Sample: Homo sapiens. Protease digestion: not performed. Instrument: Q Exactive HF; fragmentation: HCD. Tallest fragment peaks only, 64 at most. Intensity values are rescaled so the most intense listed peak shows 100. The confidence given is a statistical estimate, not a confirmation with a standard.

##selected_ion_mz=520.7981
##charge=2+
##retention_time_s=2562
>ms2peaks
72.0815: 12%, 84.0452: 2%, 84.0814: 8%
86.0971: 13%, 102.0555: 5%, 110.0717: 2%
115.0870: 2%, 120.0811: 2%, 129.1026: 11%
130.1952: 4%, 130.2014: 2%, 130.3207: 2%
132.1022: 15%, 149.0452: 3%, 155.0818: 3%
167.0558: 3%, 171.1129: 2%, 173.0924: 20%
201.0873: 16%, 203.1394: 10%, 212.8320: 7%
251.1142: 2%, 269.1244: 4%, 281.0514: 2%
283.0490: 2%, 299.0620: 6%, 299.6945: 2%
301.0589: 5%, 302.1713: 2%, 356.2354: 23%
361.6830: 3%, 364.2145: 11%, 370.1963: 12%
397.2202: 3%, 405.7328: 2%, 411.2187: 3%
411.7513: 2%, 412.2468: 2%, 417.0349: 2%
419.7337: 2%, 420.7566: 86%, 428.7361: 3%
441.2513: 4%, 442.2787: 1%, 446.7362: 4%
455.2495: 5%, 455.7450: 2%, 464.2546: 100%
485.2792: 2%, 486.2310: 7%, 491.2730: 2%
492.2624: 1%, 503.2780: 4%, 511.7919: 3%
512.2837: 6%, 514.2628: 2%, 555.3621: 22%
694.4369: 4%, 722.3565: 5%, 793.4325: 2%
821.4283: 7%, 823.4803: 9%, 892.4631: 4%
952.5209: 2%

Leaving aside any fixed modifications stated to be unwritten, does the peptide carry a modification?
Modifications to report: none.

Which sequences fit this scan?
AEERPRVAL (99%)

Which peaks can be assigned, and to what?
m/z 72.08: imm(V)
m/z 84.05: imm(E-H2O)
m/z 86.10: imm(L/I)
m/z 102.06: imm(E)
m/z 132.10: y_1
m/z 171.11: internal VA
m/z 173.09: a_2
m/z 201.09: b_2
m/z 203.14: y_2
m/z 356.24: y_6 2+
m/z 361.68: b_6-NH3 2+
m/z 370.20: b_6 2+
m/z 411.22: b_7-NH3 2+
m/z 411.75: y_7-H2O 2+
m/z 412.25: y_7-NH3 2+
m/z 419.73: b_7 2+
m/z 420.76: y_7 2+
m/z 446.74: b_8-NH3 2+
m/z 455.25: b_8 2+
m/z 485.28: y_8 2+
m/z 486.23: b_4
m/z 511.79: precursor-H2O 2+
m/z 512.28: precursor-NH3 2+
m/z 555.36: y_5
m/z 694.44: y_6-NH3
m/z 722.36: b_6-NH3
m/z 821.43: b_7-NH3
m/z 823.48: y_7-NH3
m/z 892.46: b_8-NH3
m/z 952.52: y_8-NH3

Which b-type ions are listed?
b2, b4, b6, b7 and b8.

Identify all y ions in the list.
y1, y2, y5, y6, y7 and y8.

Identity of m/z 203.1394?
Assignment for m/z 203.1394: y_2, i.e. the last 2 residues (AL), charge 1+.